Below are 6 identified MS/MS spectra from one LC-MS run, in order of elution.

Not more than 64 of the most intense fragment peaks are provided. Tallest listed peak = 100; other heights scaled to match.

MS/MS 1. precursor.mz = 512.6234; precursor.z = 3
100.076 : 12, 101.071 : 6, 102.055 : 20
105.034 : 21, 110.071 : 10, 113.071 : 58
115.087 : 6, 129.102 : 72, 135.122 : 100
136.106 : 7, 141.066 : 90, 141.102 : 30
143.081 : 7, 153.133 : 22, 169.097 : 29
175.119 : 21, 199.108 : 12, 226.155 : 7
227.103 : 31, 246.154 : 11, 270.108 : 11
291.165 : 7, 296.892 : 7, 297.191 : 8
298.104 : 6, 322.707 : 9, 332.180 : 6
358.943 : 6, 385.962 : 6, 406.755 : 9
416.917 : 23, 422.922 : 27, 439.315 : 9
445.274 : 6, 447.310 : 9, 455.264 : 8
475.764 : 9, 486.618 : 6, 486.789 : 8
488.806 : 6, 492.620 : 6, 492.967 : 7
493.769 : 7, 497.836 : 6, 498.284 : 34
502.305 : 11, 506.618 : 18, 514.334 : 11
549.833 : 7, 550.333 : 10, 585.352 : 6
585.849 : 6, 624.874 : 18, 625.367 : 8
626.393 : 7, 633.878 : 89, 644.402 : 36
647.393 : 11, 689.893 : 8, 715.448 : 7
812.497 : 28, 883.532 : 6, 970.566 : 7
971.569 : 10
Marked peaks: 291.17 y3; 644.40 y6; 322.71 y6++; 715.45 y7; 812.50 y8; 406.76 y8++; 883.53 y9; 970.57 y10; 549.83 y11++; 585.35 y12++; 633.88 y13++; 422.92 y13+++; 141.07 b1; 270.11 b2; 129.10 y1-H2O; 626.39 y6-H2O; 624.87 y13-H2O++; 625.37 y13-NH3++; 689.89 y14-NH3++; 113.07 a1; 506.62 prec-H2O+++; 297.19 internal-PAK; 102.06 imm(E); 550.33 y11++ 13C; 585.85 y12++ 13C
Putative peptide: (+43.01)-PEPAKSAPAPKKGSK
Estimated probability: 99%
Modifications: carbamylation on the N-terminus
Order not fixed by the main ion series: P10-K12, G13-K15

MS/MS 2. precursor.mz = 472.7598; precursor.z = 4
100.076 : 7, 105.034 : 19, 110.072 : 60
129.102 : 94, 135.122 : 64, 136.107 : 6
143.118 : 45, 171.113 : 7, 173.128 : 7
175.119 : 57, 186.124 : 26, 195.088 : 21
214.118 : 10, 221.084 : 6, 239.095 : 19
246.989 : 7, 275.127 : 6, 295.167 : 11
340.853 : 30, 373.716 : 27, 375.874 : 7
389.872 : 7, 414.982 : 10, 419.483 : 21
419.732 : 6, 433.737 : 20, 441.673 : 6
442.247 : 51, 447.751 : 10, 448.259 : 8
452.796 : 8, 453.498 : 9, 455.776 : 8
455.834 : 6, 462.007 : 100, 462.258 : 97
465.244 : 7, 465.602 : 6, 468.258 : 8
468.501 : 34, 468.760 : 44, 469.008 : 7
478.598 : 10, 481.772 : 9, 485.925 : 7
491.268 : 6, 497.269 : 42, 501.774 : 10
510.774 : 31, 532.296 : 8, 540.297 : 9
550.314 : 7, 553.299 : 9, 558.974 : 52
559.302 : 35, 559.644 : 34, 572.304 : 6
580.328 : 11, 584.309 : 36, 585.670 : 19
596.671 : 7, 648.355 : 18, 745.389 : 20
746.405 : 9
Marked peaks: 175.12 y1; 532.30 y5; 373.72 y7++; 442.25 y8++; 295.17 y8+++; 510.77 y9++; 340.85 y9+++; 584.31 y10++; 389.87 y10+++; 648.36 y11++; 745.39 y13++; 497.27 y13+++; 558.97 y15+++; 419.48 y15++++; 596.67 y16+++; 447.75 y16++++; 214.12 b2; 433.74 y8-NH3++; 501.77 y9-H2O++; 186.12 a2; 468.26 prec-H2O++++; 468.50 prec-NH3++++; 143.12 internal-LG-CO; 171.11 internal-LG; 195.09 internal-GH; 275.13 internal-HH; 110.07 imm(H); 419.73 y15++++ 13C
Putative peptide: (+43.01)-GLGKGHKFHHTIGGSRR
Estimated probability: 99%
Modifications: carbamylation on the N-terminus
Order not fixed by the main ion series: G3-K4, G5-H6, T11-I12, G13-R16

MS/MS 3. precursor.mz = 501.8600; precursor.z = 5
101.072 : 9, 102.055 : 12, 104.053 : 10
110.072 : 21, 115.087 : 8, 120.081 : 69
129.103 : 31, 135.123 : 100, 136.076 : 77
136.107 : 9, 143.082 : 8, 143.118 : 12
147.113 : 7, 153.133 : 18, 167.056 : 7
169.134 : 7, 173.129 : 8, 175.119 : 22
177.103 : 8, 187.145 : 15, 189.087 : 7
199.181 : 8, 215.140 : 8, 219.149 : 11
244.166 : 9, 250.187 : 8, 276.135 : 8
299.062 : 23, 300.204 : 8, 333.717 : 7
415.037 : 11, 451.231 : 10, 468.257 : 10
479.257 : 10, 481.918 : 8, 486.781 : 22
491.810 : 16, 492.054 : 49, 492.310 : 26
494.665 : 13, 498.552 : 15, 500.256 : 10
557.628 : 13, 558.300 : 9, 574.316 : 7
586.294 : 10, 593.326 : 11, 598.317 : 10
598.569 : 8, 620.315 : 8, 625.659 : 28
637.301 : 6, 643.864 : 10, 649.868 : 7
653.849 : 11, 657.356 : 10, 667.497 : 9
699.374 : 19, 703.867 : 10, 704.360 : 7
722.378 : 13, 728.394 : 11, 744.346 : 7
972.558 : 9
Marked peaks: 175.12 y1; 653.85 y11++; 722.38 y12++; 481.92 y12+++; 557.63 y14+++; 625.66 y16+++; 468.26 b5; 451.23 b5-NH3; 101.07 imm(Q); 110.07 imm(H); 120.08 imm(F); 136.08 imm(Y)
Putative peptide: KGPQGYGFNLHSDKSRPGQYIR
Estimated probability: 90%
Modifications: none
Order not fixed by the main ion series: K1-G5, G7-F8, N9-L10, S12-I21

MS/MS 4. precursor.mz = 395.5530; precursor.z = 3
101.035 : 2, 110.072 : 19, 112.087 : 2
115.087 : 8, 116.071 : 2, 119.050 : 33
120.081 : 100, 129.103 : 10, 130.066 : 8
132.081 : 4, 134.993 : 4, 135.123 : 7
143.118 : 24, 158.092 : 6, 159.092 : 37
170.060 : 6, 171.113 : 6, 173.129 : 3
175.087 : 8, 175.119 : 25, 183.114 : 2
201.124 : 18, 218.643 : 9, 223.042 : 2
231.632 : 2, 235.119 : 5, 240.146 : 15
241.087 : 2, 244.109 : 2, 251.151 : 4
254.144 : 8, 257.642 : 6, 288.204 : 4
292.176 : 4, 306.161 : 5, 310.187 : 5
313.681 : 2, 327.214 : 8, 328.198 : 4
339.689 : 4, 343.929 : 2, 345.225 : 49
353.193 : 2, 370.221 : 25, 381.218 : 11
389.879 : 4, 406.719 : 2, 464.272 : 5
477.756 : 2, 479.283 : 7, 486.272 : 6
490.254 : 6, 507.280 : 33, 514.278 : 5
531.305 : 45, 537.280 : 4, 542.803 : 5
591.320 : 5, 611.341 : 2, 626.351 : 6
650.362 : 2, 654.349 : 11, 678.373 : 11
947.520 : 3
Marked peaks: 175.12 y1; 288.20 y2; 345.23 y3; 531.31 y4; 678.37 y5; 339.69 y5++; 486.27 y7++; 101.04 b1; 370.22 b3; 507.28 b4; 254.14 b4++; 654.35 b5; 158.09 y1-NH3; 327.21 y3-H2O; 328.20 y3-NH3; 514.28 y4-NH3; 257.64 y4-NH3++; 477.76 y7-NH3++; 353.19 b3-NH3; 490.25 b4-NH3; 479.28 a4; 626.35 a5; 389.88 prec-NH3+++; 143.12 internal-GL-CO; 171.11 internal-GL; 244.11 internal-WG; 110.07 imm(H); 112.09 imm(R-NH3); 120.08 imm(F); 159.09 imm(W)
Putative peptide: (+43.01)-GLRHFWGLR
Estimated probability: 99%
Modifications: carbamylation on the N-terminus
Order not fixed by the main ion series: none

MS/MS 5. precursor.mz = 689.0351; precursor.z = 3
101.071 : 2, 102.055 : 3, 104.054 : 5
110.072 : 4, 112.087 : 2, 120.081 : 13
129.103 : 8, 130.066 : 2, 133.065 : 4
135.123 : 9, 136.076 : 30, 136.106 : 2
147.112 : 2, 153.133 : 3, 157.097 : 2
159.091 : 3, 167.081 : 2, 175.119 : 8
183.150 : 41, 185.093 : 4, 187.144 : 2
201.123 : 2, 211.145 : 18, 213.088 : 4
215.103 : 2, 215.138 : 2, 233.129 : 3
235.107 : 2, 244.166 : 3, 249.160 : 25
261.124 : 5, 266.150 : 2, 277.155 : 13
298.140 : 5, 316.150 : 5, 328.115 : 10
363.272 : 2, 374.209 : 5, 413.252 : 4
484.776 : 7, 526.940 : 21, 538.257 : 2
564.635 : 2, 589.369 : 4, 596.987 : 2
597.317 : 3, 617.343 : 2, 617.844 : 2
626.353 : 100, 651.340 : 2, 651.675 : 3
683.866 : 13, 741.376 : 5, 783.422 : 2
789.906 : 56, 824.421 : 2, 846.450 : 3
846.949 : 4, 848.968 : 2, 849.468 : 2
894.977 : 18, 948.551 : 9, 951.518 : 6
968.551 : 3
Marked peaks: 175.12 y1; 968.55 y8; 484.78 y8++; 626.35 y11++; 683.87 y12++; 741.38 y13++; 789.91 y14++; 846.45 y15++; 564.64 y15+++; 894.98 y16++; 596.99 y16+++; 651.34 y17+++; 277.16 b2; 374.21 b3; 783.42 y6-NH3; 951.52 y8-NH3; 617.34 y11-H2O++; 617.84 y11-NH3++; 249.16 a2; 157.10 internal-PS-CO; 167.08 internal-PS-H2O; 183.15 internal-PL-CO; 185.09 internal-PS; 211.15 internal-PL; 213.09 internal-PD; 233.13 internal-YP-CO; 261.12 internal-YP; 266.15 internal-PAP; 328.12 internal-PDD; 101.07 imm(Q); 112.09 imm(R-NH3); 120.08 imm(F); 136.08 imm(Y); 597.32 y16+++ 13C; 651.68 y17+++ 13C; 846.95 y15++ 13C
Putative peptide: IYPLPDDPSVPAPPRQFR
Estimated probability: 90%
Modifications: none
Order not fixed by the main ion series: P8-V10, P11-F17

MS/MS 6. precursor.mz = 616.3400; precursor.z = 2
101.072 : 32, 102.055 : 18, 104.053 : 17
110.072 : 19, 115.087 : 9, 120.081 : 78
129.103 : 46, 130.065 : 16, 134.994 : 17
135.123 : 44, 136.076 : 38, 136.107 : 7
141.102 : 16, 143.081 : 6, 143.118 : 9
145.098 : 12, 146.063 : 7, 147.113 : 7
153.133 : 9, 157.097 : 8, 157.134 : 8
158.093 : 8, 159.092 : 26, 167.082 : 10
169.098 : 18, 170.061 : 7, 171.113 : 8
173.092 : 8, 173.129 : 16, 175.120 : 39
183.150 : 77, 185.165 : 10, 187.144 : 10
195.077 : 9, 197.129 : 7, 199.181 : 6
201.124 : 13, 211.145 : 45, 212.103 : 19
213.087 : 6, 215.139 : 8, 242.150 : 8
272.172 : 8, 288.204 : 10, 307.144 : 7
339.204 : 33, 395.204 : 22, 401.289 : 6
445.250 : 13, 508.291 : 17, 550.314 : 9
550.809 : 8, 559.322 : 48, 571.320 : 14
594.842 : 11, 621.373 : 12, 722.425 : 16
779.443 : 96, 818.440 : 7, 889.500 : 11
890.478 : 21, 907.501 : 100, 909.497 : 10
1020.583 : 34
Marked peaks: 175.12 y1; 395.20 y3; 508.29 y4; 621.37 y5; 722.43 y6; 779.44 y7; 907.50 y8; 1020.58 y9; 559.32 y10++; 212.10 b2; 158.09 y1-NH3; 889.50 y8-H2O; 890.48 y8-NH3; 445.25 y8-H2O++; 550.31 y10-H2O++; 550.81 y10-NH3++; 339.20 internal-PLQ; 101.07 imm(Q); 136.08 imm(Y)
Putative peptide: (+43.01)-APLQGTLLGYR
Estimated probability: 90%
Modifications: carbamylation on the N-terminus
Order not fixed by the main ion series: G9-Y10

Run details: Source organism: Homo sapiens. Enzyme: trypsin. Fragmentation method: HCD.